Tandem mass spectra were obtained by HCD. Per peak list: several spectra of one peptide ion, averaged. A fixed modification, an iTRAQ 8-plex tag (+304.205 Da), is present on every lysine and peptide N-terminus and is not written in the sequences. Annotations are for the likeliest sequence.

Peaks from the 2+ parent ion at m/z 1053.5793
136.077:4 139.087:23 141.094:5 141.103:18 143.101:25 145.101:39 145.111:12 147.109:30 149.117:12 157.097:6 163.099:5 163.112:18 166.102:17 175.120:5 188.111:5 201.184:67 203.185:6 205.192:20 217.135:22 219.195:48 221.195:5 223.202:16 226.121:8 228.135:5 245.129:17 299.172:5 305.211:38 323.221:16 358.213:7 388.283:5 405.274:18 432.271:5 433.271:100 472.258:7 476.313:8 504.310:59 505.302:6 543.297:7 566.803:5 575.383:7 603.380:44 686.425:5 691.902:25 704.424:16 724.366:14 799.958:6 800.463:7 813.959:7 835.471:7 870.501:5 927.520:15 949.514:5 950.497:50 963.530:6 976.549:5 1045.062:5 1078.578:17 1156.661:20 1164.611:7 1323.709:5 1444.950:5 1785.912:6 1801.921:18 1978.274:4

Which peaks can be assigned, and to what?
b1 433.271
b2 504.310
b6 950.497
b3 603.380
intact tag 305.211
b7^2+ 691.902
y7 1156.661
a1 405.274
b4 704.424
b11^2+ 927.520
y6 724.366
a2 476.313
b9^2+ 813.959
b5 835.471
a3 575.383
int(PFLN) 472.258
int(PFLNA) 543.297
int(PFL) 358.213
int(LNA) 299.172
b10^2+ 870.501
parent-NH3^2+ 1045.062
b4-H2O 686.425
Imm-Y 136.077

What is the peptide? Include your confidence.
* QAVTMDKPFLNAY: 0.99

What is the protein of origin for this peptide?
Malate synthase A (aceB, P08997), residues 299 to 311.